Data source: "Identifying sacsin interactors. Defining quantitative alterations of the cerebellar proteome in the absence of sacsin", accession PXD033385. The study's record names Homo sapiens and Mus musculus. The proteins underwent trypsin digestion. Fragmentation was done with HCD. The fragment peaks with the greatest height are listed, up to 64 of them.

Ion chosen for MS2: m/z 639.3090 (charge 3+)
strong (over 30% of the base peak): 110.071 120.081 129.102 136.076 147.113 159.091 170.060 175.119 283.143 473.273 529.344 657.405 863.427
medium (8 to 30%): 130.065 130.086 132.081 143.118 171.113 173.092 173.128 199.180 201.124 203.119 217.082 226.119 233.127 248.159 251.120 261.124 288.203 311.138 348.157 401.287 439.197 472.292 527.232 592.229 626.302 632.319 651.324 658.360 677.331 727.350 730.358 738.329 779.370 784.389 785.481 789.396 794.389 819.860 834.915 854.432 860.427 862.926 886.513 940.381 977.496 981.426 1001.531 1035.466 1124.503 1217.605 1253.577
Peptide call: FYQPYSEDTQQQIIR - 99%
Modified residues: none; Theoretical neutral mass: 1914.9112 Da; Error: -3.1 ppm; Backbone bonds with an ion: 10 of 14; Neutral mass: 1914.905 Da; Order taken from the database: F1-Y2, P4-Y5, S6-E7, T9-Q10
Identified fragments: immonium F at 120.081; immonium Y at 136.076; y1 at 175.119; a2 at 283.143; y2 at 288.203; b2 at 311.138; internal-PYS at 348.157; y3 at 401.287; b3 at 439.197; y4 at 529.344; internal-PYSED at 592.229; y5 at 657.405; y12-H2O++ at 730.358; y13-H2O++ at 794.389; y7 at 886.513; y8 at 1001.531; y10 at 1217.605